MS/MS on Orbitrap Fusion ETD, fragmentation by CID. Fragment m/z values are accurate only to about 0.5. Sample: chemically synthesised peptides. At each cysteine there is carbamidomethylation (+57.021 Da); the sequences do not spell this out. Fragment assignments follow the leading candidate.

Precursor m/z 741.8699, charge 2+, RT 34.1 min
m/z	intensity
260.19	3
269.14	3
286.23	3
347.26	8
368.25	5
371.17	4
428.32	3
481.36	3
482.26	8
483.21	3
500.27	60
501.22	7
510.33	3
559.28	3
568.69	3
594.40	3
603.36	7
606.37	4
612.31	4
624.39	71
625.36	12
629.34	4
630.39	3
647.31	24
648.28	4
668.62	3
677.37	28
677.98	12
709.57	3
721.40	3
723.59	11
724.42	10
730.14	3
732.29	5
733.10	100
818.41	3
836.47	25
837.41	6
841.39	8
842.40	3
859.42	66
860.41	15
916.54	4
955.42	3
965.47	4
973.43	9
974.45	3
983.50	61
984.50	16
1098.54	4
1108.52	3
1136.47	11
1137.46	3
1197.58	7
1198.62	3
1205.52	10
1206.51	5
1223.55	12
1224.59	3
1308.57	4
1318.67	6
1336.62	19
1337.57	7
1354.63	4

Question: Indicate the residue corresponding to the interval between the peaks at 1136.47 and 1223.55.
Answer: A gap of 87.08 fits serine (S), residue mass 87.03.

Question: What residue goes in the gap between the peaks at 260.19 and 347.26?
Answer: Gap 87.07: serine (S), residue mass 87.03.

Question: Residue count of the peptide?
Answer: Residues: 13.

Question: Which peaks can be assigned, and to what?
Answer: 260.19 (y2) | 347.26 (y3) | 510.33 (y4) | 624.39 (y6) | 836.47 (y8) | 983.50 (y9) | 1098.54 (y10) | 1197.58 (y11) | 677.37 (y12++) | 286.23 (b2) | 500.27 (b4) | 647.31 (b5) | 859.42 (b7) | 916.54 (b8) | 973.43 (b9) | 1136.47 (b10) | 1223.55 (b11) | 1336.62 (b12) | 606.37 (y6-H2O) | 721.40 (y7-H2O) | 818.41 (y8-H2O) | 965.47 (y9-H2O) | 269.14 (b2-NH3) | 368.25 (b3-NH3) | 482.26 (b4-H2O) | 629.34 (b5-H2O) | 841.39 (b7-H2O) | 955.42 (b9-H2O) | 1205.52 (b11-H2O) | 1318.67 (b12-H2O) | 1108.52 (a10) | 733.10 (prec-H2O++) | 501.22 (b4 iso1) | 625.36 (y6 iso1) | 648.28 (b5 iso1) | 837.41 (y8 iso1) | 860.41 (b7 iso1) | 974.45 (b9 iso1) | 984.50 (y9 iso1) | 1137.46 (b10 iso1) | 1198.62 (y11 iso1) | 1224.59 (b11 iso1) | 1337.57 (b12 iso1)

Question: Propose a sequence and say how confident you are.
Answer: ERVDFPDGGYSLK
Certainty: near certain, 99%
Runners-up: nothing close

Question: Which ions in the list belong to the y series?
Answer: y2, y3, y4, y6, y8, y9, y10, y11 and y12.

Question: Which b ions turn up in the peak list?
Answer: b2, b4, b5, b7, b8, b9, b10, b11 and b12.

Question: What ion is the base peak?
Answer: Assignment for m/z 733.10: prec-H2O++, i.e. the whole peptide after loss of water.